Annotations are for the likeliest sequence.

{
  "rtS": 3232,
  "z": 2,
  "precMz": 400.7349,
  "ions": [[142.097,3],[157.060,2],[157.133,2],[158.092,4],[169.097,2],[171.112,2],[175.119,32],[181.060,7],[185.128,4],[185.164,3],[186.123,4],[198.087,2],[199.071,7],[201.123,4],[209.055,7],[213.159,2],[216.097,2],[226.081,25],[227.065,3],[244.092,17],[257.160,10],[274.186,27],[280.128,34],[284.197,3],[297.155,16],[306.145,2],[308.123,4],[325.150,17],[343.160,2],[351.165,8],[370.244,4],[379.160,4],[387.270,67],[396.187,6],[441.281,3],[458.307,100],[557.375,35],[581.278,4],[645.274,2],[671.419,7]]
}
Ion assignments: 175.119 -> y1, 274.186 -> y2, 387.270 -> y3, 458.307 -> y4, 557.375 -> y5, 671.419 -> y6, 244.092 -> b2, 343.160 -> b3, 158.092 -> y1-NH3, 257.160 -> y2-NH3, 370.244 -> y3-NH3, 441.281 -> y4-NH3, 226.081 -> b2-H2O, 227.065 -> b2-NH3, 325.150 -> b3-H2O, 396.187 -> b4-H2O, 216.097 -> a2, 157.133 -> int AL-CO, 171.112 -> int VA, 185.128 -> int AL, 185.164 -> int LV-CO, 213.159 -> int LV, 284.197 -> int VAL
Candidate: ENVALVR (prob. 99%)
Mods: none
Formula: C34H61N11O11
Calculated monoisotopic mass: 799.4552 Da
Explained intensity: 77%
Bond coverage: 6 of 6
Taxon: Bdellovibrio bacteriovorus
Order taken from the database: none

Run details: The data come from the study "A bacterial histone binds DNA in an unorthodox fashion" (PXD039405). Proteolytic enzyme: trypsin. Fragmentation was done with HCD.